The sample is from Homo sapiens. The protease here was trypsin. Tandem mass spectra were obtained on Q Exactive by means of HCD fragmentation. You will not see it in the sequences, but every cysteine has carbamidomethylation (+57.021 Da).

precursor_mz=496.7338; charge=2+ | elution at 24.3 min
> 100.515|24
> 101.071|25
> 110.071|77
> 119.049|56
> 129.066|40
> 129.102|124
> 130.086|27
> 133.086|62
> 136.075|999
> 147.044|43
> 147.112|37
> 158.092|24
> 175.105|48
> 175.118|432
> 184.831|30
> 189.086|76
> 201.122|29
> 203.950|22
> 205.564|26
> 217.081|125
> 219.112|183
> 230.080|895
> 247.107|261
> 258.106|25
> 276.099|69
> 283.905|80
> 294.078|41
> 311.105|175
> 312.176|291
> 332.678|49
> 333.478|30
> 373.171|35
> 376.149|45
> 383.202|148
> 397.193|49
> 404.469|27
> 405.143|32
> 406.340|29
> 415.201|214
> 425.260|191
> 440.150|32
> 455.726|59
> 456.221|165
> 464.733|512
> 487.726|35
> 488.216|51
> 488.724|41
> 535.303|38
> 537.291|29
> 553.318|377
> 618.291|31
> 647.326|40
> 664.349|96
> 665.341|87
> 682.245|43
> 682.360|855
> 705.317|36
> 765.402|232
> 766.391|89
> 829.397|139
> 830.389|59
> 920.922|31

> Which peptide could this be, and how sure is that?
YM[Oxidation]EQLHR
Reliability: 99%

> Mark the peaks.
136.075 -> immonium Y, 682.360 -> y5, 464.733 -> parent-CH4SO 2+, 175.118 -> y1, 553.318 -> y4, 312.176 -> y2, 247.107 -> b2-CH4SO, 765.402 -> y6-CH4SO, 415.201 -> y6 2+, 425.260 -> y3, 311.105 -> b2, 383.202 -> y6-CH4SO 2+, 829.397 -> y6, 664.349 -> y5-H2O, 110.071 -> immonium H, 488.216 -> parent-NH3 2+, 332.678 -> y5-H2O 2+, 376.149 -> b3-CH4SO, 487.726 -> parent-H2O 2+, 440.150 -> b3, 405.143 -> internal M[Oxidation]EQ, 101.071 -> immonium Q, 258.106 -> internal EQ, 158.092 -> y1-NH3

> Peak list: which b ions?
b2 and b3.

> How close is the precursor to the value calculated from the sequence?
The calculated m/z is 496.7346, so the error is -1.5 ppm.

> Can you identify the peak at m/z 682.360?
m/z 682.360: y5, the last 5 residues (EQLHR), charge 1+.